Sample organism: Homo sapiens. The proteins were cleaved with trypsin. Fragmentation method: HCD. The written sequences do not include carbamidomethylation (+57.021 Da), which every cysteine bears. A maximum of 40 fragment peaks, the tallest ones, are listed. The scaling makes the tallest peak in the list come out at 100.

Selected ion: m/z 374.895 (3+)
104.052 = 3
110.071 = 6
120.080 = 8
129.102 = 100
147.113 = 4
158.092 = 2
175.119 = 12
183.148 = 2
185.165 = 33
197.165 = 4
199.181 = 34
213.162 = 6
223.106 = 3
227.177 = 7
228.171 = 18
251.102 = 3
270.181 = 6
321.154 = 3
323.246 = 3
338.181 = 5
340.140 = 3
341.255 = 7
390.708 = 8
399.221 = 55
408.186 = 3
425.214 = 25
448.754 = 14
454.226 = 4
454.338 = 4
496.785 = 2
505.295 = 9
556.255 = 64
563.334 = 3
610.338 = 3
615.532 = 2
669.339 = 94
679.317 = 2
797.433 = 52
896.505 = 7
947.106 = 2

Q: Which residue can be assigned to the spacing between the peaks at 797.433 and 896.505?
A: The two peaks differ by 99.072; this matches valine (V), residue mass 99.068.

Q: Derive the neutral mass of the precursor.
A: Take the m/z, subtract 1.00728, multiply what remains by 3, and you get 1121.663 Da.

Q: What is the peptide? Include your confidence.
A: LLVKIMSYR
Match confidence: confident

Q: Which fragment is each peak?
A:
y1	175.119
y2	338.181
y3	425.214
y4	556.255
y5	669.339
y6	797.433
y6++	399.221
y7	896.505
y7++	448.754
y8++	505.295
b2	227.177
b4	454.338
y1-NH3	158.092
y2-NH3	321.154
y3-NH3	408.186
y6-NH3++	390.708
y8-NH3++	496.785
a2	199.181
SY-CO internal	223.106
VK internal	228.171
SY internal	251.102
LVK internal	341.255
immonium M	104.052